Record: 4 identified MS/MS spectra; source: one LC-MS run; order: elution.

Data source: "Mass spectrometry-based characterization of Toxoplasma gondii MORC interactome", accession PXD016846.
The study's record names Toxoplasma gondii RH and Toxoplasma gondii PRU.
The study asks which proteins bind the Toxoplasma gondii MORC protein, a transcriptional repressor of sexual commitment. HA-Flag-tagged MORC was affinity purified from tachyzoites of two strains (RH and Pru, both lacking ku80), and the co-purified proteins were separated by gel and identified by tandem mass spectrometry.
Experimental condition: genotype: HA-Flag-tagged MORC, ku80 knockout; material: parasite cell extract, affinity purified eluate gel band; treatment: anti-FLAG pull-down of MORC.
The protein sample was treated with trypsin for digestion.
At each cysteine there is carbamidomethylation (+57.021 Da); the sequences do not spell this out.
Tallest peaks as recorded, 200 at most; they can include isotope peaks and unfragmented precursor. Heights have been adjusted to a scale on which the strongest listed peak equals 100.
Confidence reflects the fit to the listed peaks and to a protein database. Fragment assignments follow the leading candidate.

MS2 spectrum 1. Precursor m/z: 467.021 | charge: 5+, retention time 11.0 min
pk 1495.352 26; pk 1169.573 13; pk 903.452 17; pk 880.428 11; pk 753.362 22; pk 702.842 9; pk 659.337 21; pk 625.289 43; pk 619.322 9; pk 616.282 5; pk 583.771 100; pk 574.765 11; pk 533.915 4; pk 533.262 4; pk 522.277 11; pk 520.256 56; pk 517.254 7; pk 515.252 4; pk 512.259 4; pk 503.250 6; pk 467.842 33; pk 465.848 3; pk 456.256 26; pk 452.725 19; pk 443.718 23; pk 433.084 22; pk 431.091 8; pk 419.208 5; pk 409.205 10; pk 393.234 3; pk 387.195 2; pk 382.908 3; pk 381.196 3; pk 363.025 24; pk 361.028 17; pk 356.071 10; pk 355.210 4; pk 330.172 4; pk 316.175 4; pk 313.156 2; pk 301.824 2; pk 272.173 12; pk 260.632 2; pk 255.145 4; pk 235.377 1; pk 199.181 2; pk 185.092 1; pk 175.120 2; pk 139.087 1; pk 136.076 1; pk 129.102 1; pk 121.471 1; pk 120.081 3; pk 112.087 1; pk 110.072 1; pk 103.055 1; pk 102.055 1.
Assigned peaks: 175.120 = y1, 272.173 = y2, 419.208 = y3, 520.256 = y4, 260.632 = y4(2+), 619.322 = y5, 880.428 = y8, 393.234 = b3, 522.277 = b4, 659.337 = b5, 330.172 = b5(2+), 409.205 = b7(2+), 452.725 = b8(2+), 583.771 = b10(2+), 255.145 = y2-NH3, 355.210 = y3-CH4SO, 456.256 = y4-CH4SO, 903.452 = y9-CH4SO, 120.081 = b2-NH3(2+), 443.718 = b8-H2O(2+), 517.254 = b9-H2O(2+), 574.765 = b10-H2O(2+), 625.289 = b11-H2O(2+), 185.092 = PS internal, 102.055 = immonium E, 110.072 = immonium H, 112.087 = immonium R-NH3
Possible peptides:
1. RVHEHTGSFDTPSSSSVTM(+15.99)PR: very strong

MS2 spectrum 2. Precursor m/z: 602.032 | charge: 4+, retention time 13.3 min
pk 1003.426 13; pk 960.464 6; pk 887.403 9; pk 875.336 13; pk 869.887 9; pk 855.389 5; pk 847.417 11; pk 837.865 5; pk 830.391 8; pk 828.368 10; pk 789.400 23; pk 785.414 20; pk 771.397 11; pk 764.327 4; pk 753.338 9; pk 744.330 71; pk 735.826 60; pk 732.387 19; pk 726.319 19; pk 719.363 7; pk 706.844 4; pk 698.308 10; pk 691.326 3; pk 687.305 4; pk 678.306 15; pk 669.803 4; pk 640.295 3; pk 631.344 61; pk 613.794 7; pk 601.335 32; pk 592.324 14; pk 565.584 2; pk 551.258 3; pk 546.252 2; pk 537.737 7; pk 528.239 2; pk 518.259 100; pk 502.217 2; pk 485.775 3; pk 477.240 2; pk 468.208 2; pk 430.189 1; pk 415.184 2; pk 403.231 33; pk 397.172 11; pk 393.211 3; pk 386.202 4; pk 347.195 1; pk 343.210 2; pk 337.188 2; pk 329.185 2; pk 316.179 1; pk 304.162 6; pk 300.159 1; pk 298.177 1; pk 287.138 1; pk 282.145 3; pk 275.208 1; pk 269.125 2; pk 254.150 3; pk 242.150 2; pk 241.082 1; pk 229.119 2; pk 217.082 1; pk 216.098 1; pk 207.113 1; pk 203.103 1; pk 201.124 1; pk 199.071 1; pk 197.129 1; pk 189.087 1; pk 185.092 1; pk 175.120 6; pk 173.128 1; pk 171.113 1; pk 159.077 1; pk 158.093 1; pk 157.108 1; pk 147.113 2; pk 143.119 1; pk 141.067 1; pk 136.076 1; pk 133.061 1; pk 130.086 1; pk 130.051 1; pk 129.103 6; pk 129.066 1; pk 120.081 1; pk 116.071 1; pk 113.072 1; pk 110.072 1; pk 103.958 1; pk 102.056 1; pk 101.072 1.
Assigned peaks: 175.120 = y1, 304.162 = y2, 403.231 = y3, 518.259 = y4, 631.344 = y5, 316.179 = y5(2+), 732.387 = y6, 789.400 = y7, 960.464 = y16(2+), 300.159 = b3, 415.184 = b4, 687.305 = b12(2+), 744.330 = b20(3+), 157.108 = y1-H2O, 158.093 = y1-NH3, 287.138 = y2-NH3, 386.202 = y3-NH3, 771.397 = y7-H2O, 887.403 = y15-H2O(2+), 282.145 = b3-H2O, 397.172 = b4-H2O, 468.208 = b5-H2O, 726.319 = b7-NH3, 613.794 = b11-H2O(2+), 678.306 = b12-H2O(2+), 735.826 = b13-H2O(2+), 828.368 = b15-H2O(2+), 102.056 = a1, 159.077 = a2, 143.119 = GL-CO internal, 171.113 = GL internal, 201.124 = LD-CO internal, 229.119 = LD internal, 329.185 = AKE internal, 101.072 = immonium Q
Possible peptides:
1. EGLDAKEDRTEEDQGTLDVER: very strong

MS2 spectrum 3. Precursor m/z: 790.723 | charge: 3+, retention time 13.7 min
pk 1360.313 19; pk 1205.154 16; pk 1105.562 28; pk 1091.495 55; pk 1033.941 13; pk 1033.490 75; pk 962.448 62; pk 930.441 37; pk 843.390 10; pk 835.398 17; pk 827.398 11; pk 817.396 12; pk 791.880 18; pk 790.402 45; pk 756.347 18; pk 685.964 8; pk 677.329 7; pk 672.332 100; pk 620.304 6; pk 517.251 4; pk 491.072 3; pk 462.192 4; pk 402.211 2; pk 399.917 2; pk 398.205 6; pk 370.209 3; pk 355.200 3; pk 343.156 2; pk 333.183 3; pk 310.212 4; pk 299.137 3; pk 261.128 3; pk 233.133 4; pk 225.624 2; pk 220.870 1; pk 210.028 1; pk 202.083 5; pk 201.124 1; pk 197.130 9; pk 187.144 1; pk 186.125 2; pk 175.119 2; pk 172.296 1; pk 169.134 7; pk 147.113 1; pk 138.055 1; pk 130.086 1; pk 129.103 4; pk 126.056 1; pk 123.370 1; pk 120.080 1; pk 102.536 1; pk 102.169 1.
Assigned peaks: 147.113 = y1, 333.183 = y3, 672.332 = y6, 835.398 = y7, 1033.490 = y9, 517.251 = y9(2+), 817.396 = y15(2+), 930.441 = y17(2+), 202.083 = b2, 299.137 = b3, 398.205 = b4, 129.103 = y1-H2O, 130.086 = y1-NH3, 370.209 = a4, 169.134 = PV-CO internal, 197.130 = PV internal, 310.212 = PVL internal, 355.200 = PEK internal
Possible peptides:
1. SNPVLPEKTQGDAPTYPNQGEK: strong

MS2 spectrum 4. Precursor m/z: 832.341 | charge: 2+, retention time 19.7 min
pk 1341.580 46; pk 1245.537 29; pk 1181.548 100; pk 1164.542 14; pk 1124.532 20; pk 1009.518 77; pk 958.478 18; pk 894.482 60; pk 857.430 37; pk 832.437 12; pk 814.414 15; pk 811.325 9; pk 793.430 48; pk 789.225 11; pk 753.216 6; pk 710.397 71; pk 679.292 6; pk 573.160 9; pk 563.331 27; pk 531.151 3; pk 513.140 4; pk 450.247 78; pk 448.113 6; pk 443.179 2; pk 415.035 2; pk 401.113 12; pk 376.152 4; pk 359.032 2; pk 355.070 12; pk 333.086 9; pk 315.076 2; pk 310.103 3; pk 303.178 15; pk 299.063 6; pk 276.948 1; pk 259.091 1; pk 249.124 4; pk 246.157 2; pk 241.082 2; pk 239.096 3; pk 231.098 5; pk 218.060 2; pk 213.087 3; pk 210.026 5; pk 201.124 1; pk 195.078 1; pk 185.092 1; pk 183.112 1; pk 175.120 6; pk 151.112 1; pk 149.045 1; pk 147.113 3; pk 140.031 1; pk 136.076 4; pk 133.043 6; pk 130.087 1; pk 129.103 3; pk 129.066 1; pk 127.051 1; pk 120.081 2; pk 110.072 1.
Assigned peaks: 175.120 = y1, 246.157 = y2, 303.178 = y3, 450.247 = y4, 563.331 = y5, 710.397 = y6, 857.430 = y7, 958.478 = y8, 1245.537 = y11, 259.091 = b2, 793.430 = y7-CH4SO, 894.482 = y8-CH4SO, 1124.532 = y10-CH4SO, 1341.580 = y12-CH4SO, 241.082 = b2-H2O, 401.113 = b3-H2O, 573.160 = b5-H2O, 789.225 = b7-H2O, 231.098 = a2, 333.086 = CGD internal, 448.113 = CGDD internal, 120.081 = immonium F, 133.043 = immonium C(cam)
Possible peptides:
1. EECGDDTM(+15.99)FIFGAR: very strong